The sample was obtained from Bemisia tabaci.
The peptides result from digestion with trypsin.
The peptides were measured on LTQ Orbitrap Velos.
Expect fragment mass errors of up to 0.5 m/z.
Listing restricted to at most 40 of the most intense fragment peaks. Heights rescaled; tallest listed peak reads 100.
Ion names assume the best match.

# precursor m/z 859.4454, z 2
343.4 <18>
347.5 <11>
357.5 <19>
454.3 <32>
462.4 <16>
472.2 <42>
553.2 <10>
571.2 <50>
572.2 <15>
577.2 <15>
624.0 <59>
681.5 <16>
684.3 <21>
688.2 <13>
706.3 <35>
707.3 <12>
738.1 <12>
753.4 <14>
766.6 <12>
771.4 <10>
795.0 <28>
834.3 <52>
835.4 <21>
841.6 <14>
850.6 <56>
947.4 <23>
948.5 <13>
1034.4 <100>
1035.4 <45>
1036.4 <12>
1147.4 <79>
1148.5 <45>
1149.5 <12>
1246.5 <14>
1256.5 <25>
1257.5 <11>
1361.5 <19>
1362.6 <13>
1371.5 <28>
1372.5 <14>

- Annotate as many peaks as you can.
  1034.4 [y9], 1147.4 [y10], 624.0 [y11++], 850.6 [parent-H2O++], 834.3 [y7], 571.2 [b6], 1035.4 [y9 isotope], 1148.5 [y10 isotope], 472.2 [b5], 706.3 [y6], 454.3 [b5-H2O], 1371.5 [b13], 795.0 [y15++], 1256.5 [b12], 947.4 [y8], 684.3 [b7], 835.4 [y7 isotope], 1361.5 [y12], 681.5 [y12++], 462.4 [y4], 572.2 [b6 isotope], 577.2 [y5], 1372.5 [b13 isotope], 1246.5 [y11], 753.4 [b8-H2O], 688.2 [y6-H2O], 1362.6 [y12 isotope], 948.5 [y8 isotope], 707.3 [y6 isotope], 738.1 [y13++], 766.6 [y14++], 1257.5 [b12 isotope], 771.4 [b8], 553.2 [b6-H2O]

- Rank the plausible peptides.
  [Acetyl]-SGGLDVLSLKEDDVTK - confident, 99%

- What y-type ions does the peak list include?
  y4, y5, y6, y7, y8, y9, y10, y11, y12, y13, y14 and y15.